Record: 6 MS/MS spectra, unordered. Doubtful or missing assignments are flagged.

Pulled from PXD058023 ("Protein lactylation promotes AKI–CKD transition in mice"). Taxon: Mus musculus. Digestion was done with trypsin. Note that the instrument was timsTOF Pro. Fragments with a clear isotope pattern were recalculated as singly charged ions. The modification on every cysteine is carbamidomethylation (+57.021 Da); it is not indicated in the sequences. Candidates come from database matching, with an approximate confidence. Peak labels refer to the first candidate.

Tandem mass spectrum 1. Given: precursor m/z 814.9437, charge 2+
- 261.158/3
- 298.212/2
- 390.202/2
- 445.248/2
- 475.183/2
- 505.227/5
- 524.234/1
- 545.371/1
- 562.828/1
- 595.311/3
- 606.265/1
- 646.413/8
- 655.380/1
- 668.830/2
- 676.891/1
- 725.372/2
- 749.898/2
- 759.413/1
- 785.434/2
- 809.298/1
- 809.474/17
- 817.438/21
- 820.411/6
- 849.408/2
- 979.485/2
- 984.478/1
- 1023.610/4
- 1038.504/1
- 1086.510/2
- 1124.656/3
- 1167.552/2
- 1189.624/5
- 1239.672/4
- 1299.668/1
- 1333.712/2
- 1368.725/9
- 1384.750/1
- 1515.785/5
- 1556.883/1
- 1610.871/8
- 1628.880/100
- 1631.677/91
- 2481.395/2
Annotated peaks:
* 545.37 = y5
* 646.41 = y6 +T
* 809.47 = y7 +Y
* 1023.61 = y8 +K(hib)
* 1124.66 = y9 +T
* 562.83 = y9 2+
* 1239.67 = y10 +D
* 1368.73 = y11 +E
* 1515.79 = y12 +F
* 261.16 = b2 +LF
* 390.20 = b3 +E
* 505.23 = b4 +D
* 606.27 = b5 +T
* 820.41 = b6 +K(hib)
* 749.90 = y12-NH3 2+
* 1167.55 = b9-H2O
* 1628.88 = prec
* 298.21 = internal LIA
Candidate: LFEDTK(hib)YTTLIAK
Assignment confidence: fairly high
Runners-up: nothing close
Chemical formula: C76H121N15O24 | Intensity explained: 52% | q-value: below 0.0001 | Taxon: Mus musculus | Residues whose order the peaks leave open: T9-K13

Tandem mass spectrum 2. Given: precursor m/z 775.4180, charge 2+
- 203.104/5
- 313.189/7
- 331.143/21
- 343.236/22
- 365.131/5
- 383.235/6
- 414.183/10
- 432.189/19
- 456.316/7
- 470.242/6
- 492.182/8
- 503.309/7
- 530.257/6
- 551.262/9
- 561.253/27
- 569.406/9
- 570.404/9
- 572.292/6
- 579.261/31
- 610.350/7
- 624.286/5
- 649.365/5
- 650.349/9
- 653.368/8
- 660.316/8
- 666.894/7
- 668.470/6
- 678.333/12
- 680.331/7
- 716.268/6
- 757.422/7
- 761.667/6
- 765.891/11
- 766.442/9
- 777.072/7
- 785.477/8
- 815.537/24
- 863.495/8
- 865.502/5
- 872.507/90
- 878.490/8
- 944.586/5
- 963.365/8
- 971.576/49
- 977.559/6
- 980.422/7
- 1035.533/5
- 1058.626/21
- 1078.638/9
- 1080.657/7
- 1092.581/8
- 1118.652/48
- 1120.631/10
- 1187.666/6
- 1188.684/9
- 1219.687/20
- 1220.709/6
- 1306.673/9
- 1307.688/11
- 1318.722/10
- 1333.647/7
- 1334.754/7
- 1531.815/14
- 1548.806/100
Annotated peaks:
* 343.24 = y3 +VPK
* 785.48 = y6 +K(hib)LD
* 872.51 = y7 +S
* 971.58 = y8 +V
* 1118.65 = y9 +F
* 1219.69 = y10 +T
* 610.35 = y10 2+
* 666.89 = y11 2+ +L
* 331.14 = b3 +GCL
* 432.19 = b4 +T
* 579.26 = b5 +F
* 678.33 = b6 +V
* 1092.58 = b9 +SK(hib)L
* 1306.67 = b11 +DV
* 414.18 = b4-H2O
* 561.25 = b5-H2O
* 660.32 = b6-H2O
* 551.26 = a5
* 1307.69 = b11 M+1
Candidate: GCLTFVSK(hib)LDVPK
Assignment confidence: medium
Runners-up: nothing close

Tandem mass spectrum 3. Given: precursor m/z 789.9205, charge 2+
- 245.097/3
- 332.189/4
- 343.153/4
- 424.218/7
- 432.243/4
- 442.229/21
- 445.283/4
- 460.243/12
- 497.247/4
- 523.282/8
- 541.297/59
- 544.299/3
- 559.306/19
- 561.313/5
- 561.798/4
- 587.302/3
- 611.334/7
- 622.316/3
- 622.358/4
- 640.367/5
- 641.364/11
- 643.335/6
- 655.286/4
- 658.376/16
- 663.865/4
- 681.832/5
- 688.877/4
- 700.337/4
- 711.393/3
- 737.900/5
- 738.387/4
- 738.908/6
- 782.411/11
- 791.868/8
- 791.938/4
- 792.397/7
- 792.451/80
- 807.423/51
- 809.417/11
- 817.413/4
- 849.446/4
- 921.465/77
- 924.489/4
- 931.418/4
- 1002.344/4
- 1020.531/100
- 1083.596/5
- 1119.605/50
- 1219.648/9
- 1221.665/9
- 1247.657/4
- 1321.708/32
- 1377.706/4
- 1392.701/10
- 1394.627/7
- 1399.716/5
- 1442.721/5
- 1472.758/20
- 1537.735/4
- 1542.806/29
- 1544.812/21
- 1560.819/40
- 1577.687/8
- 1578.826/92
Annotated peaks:
* 807.42 = y6
* 921.47 = y7 +N
* 1020.53 = y8 +V
* 1119.61 = y9 +V
* 1321.71 = y11 +TT
* 460.24 = b5
* 559.31 = b6 +V
* 658.38 = b7 +V
* 1083.60 = b10 +NPK(hib)
* 737.90 = y13-NH3 2+
* 442.23 = b5-H2O
* 541.30 = b6-H2O
* 640.37 = b7-H2O
* 432.24 = a5
* 1578.83 = prec
Candidate: SAVTTVVNPK(hib)YEGK
Assignment confidence: very low
Runners-up: SAVTTVVNPKYEGK(hib) [very low]

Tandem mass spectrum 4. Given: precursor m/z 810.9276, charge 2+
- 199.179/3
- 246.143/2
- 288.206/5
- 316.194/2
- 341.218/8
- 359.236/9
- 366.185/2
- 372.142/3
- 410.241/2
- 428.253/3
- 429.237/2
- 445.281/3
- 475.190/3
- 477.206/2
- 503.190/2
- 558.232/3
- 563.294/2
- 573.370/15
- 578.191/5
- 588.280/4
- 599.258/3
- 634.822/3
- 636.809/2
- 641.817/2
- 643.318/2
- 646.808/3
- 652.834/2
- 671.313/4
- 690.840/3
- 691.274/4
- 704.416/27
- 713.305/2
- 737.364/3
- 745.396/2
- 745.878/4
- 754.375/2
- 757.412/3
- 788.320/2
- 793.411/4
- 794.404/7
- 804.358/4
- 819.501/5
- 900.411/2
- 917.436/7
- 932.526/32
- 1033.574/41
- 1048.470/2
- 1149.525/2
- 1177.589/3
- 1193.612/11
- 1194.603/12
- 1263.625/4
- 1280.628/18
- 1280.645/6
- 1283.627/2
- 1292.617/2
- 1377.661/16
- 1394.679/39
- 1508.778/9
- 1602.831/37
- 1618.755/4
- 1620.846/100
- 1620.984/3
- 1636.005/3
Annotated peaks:
* 288.21 = y2 +IR
* 359.24 = y3 +A
* 573.37 = y4 +K(hib)
* 704.42 = y5 +M
* 932.53 = y7 +DL
* 1033.57 = y8 +T
* 1193.61 = y9 +C
* 1280.63 = y10 +S
* 1394.68 = y11 +N
* 754.38 = y12 2+ +L
* 341.22 = b3 +ILN
* 428.25 = b4 +S
* 588.28 = b5 +C
* 804.36 = b7 +TD
* 917.44 = b8 +L
* 1048.47 = b9 +M
* 1263.63 = y10-NH3
* 1377.66 = y11-NH3
* 745.88 = y12-NH3 2+
* 410.24 = b4-H2O
* 671.31 = b6-H2O
* 900.41 = b8-NH3
* 199.18 = a2
* 1620.85 = prec
Candidate: ILNSCTDLMK(hib)AIR
Assignment confidence: fairly high
Runners-up: nothing close
Chemical formula: C68H121N19O22S2 | Intensity explained: 69% | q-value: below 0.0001 | Taxon: Mus musculus | Residues whose order the peaks leave open: I12-R13

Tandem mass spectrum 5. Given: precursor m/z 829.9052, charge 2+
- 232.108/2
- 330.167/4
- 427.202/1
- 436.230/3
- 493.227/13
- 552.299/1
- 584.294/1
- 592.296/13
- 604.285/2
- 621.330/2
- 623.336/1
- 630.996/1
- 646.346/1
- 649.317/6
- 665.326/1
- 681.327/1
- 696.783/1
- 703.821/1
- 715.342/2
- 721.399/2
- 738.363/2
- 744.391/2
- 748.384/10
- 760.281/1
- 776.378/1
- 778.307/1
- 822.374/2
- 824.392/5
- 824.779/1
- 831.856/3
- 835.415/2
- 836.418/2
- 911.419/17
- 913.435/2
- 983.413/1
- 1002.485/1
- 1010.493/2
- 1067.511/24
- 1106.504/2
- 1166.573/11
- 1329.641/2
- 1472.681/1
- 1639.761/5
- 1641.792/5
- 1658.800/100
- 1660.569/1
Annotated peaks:
* 436.23 = y4
* 824.39 = y8
* 911.42 = y9 +S
* 1010.49 = y10 +V
* 1067.51 = y11 +G
* 1166.57 = y12 +V
* 1329.64 = y13 +Y
* 665.33 = y13 2+
* 330.17 = b2 +DK(hib)
* 493.23 = b3 +Y
* 592.30 = b4 +V
* 649.32 = b5 +G
* 748.38 = b6 +V
* 835.42 = b7 +S
* 1106.50 = b10-H2O
* 1658.80 = prec
Candidate: DK(hib)YVGVSSDSVGGFR
Assignment confidence: fairly high
Runners-up: nothing close
Chemical formula: C72H111N19O26 | Intensity explained: 80% | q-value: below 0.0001 | Taxon: Mus musculus | Residues whose order the peaks leave open: D1-K2, S8-V11, G12-R15

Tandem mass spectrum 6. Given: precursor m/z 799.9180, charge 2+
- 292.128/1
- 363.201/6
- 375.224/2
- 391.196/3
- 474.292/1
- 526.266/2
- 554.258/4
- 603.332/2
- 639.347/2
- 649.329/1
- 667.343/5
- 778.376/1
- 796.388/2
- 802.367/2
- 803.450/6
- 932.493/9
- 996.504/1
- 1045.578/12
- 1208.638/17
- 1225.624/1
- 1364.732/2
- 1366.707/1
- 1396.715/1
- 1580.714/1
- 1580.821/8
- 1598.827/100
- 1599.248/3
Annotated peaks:
* 375.22 = y3 +VEK
* 474.29 = y4 +V
* 603.33 = y5 +E
* 803.45 = y6 +K(lac)
* 932.49 = y7 +E
* 1045.58 = y8 +L
* 1208.64 = y9 +Y
* 1364.73 = y11 +GV
* 292.13 = b3 +FSG
* 391.20 = b4 +V
* 554.26 = b5 +Y
* 667.34 = b6 +L
* 796.39 = b7 +E
* 996.50 = b8 +K(lac)
* 649.33 = b6-H2O
* 778.38 = b7-H2O
* 363.20 = a4
* 526.27 = a5
* 639.35 = a6
* 1598.83 = prec
Candidate: FSGVYLEK(lac)EVVEK
Assignment confidence: fairly high
Runners-up: nothing close
Chemical formula: C74H115N15O24 | Intensity explained: 91% | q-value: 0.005 | Taxon: Mus musculus | Residues whose order the peaks leave open: F1-S2, V11-K13